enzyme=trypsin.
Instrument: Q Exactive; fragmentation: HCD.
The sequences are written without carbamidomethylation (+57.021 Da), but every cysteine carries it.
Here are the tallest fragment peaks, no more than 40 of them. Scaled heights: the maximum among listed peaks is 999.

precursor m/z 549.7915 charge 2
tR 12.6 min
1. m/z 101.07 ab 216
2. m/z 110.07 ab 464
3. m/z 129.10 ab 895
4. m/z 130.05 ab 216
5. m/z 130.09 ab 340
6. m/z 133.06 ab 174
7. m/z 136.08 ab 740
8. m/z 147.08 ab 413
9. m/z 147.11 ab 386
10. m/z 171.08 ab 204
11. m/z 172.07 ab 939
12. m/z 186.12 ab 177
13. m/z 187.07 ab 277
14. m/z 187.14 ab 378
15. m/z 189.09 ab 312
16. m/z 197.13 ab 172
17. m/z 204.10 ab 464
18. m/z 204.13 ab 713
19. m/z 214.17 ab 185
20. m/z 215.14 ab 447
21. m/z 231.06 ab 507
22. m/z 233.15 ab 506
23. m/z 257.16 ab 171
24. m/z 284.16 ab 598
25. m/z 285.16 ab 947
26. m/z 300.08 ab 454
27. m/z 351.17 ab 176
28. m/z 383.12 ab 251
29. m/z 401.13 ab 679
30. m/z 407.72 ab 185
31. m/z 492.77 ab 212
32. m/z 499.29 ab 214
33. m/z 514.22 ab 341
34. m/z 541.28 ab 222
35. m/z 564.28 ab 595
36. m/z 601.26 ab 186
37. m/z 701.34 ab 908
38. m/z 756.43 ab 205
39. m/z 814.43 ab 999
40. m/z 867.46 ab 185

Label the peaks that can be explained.
147.11 (y1 +K), 204.13 (y2 +G), 564.28 (y5 +CTV), 701.34 (y6 +H), 351.17 (y6^2), 814.43 (y7 +I), 407.72 (y7^2), 492.77 (y9^2 +GI), 172.07 (b2 +NG), 285.16 (b3 +I), 129.10 (y1-H2O), 130.09 (y1-NH3), 186.12 (y2-H2O), 257.16 (a3), 541.28 (p-NH3^2), 110.07 (immonium H)

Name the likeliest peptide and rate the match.
NGIIHCTVGK (99%)

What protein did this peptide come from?
Large ribosomal subunit protein uL1 (rplA, Q5ZYQ3), residues 168 to 177.

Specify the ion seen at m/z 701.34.
That peak, m/z 701.34, is y6: the last 6 residues (HCTVGK), charge 1+.

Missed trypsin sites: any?
Zero missed sites.

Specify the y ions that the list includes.
y1, y2, y5, y6, y7 and y9.